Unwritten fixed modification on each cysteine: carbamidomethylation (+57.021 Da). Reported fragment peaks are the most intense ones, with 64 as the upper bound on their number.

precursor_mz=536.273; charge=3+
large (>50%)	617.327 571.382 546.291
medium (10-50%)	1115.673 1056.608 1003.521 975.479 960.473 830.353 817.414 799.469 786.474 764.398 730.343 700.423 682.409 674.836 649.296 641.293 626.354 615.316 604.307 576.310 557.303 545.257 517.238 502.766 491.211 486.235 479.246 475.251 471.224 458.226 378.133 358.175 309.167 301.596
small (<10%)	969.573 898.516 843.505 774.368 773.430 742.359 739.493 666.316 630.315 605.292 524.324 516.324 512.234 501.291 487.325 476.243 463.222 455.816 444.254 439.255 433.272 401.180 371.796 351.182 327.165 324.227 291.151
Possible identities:
  IDFDIPAAFAAEAQK (very likely)
Formula: C74H111N17O23 | Calculated monoisotopic mass: 1605.8039 Da | Intensity explained: 38% | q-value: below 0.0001 | From protein: NAD(P)-binding domain-containing protein (Fjoh_3938, A5FCX2) | Residues: 86-100 | Protein's organism: Flavobacterium johnsoniae
Labelled peaks: {"475.25": "y4", "546.29": "y5", "617.33": "y6", "309.17": "y6(2+)", "764.40": "y7", "1003.52": "y10", "491.21": "b4", "604.31": "b5", "458.23": "y4-17", "817.41": "y8-18", "358.18": "b3-18", "463.22": "a4", "378.13": "DFD internal"}

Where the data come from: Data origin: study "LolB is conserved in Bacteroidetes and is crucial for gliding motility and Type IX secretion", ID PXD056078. Sample organism: Flavobacterium johnsoniae. Outer membrane fractions of Flavobacterium johnsoniae wild type and lolA1 or lolB1 deletion strains grown in rich CYE medium were compared by label-free proteomics. The aim was to see which outer membrane proteins and lipoproteins, especially gliding and Type IX secretion components, depend on LolA1 and LolB1. Proteolysis: trypsin. Tandem mass spectra were obtained on timsTOF Pro.